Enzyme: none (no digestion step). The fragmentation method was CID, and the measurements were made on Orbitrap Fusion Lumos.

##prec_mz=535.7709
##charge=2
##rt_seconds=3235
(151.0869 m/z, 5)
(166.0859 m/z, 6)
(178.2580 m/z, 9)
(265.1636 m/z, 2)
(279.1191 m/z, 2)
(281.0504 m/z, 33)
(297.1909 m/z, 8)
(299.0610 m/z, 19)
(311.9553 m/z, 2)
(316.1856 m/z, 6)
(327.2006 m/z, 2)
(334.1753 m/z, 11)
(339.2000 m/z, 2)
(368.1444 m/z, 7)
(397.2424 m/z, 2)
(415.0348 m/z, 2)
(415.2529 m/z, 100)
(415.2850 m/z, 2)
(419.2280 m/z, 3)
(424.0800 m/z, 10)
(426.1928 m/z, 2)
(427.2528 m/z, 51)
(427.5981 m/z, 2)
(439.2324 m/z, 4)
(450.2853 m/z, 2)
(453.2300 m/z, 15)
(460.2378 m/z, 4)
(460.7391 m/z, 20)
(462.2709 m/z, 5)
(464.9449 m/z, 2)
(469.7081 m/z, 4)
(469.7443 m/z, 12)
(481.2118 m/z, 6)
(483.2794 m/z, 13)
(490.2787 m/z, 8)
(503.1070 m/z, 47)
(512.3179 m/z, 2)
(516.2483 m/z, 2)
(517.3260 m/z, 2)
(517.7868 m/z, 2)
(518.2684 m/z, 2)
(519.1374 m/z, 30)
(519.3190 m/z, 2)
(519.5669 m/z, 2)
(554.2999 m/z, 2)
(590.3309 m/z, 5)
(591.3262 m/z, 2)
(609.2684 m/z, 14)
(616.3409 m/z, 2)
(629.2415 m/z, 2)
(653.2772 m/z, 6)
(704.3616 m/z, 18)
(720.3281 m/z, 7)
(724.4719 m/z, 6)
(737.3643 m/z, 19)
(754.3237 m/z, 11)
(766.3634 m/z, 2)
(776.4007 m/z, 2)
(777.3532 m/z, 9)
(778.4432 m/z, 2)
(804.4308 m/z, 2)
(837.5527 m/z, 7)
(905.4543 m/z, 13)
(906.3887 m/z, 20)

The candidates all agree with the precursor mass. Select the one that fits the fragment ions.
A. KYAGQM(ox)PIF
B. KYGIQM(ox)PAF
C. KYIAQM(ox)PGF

(B)
The matched b and y ions number 3 for A, 9 for B and 3 for C.

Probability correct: 0.99
Fragment annotation: 166.0859 y1, 334.1753 y3, 481.2118 y4, 609.2684 y5, 462.2709 b4, 590.3309 b5, 737.3643 b6, 905.4543 b8, 453.2300 b8(2+)
Probable co-eluting peptide: RFDSDVGEF (2+, m/z 536.24): 653.2772 y6, 720.3281 b6, 777.3532 b7, 906.3887 b8